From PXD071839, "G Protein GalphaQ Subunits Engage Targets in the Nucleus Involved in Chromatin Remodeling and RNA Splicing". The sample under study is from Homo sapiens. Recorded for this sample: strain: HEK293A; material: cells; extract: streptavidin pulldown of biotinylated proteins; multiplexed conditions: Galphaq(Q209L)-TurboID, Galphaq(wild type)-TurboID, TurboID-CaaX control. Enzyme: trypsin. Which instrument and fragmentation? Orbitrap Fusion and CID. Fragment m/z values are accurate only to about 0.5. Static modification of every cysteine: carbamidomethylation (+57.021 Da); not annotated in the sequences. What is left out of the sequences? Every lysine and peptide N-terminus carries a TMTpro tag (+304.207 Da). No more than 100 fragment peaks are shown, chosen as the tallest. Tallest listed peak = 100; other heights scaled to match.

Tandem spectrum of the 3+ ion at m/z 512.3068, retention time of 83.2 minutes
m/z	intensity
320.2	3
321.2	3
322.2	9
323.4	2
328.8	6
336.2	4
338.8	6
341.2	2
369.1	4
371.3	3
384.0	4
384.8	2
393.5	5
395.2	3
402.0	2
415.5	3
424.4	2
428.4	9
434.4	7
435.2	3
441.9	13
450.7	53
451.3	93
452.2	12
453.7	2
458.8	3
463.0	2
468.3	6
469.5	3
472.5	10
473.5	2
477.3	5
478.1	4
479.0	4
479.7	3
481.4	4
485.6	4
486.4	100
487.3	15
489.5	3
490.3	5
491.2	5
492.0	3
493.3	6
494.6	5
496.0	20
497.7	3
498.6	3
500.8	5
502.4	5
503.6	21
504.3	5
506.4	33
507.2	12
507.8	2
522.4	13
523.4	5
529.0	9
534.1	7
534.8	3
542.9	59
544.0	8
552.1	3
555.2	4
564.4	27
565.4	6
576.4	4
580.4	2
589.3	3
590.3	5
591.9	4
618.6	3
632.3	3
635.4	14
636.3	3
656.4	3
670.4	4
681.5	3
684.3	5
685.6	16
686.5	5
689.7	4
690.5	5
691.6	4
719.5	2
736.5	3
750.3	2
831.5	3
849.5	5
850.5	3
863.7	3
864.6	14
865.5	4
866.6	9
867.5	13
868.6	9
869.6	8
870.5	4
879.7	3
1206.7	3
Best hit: HLTEDALK - very strong
Chemical formula: C56[13C]14H117N13[15N]4O20
Share of listed intensity explained: 47%
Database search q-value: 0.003
Protein match: Centrosome-associated protein ALMS1 (ALMS1, Q8TCU4)
Protein positions: 2160-2167
Organism: Homo sapiens
Observed mass: 1533.899 Da
Residues the ladder does not order: H1-T3, E4-D5
Ions assigned:
ion	m/z
b5-H2O++	441.9
b5++	450.7
y1	451.3
y1 isotope	452.2
b6++	486.4
prec-H2O+++	506.4
b7++	542.9
y2	564.4
y2 isotope	565.4
y3	635.4
y3 isotope	636.3
b3	656.4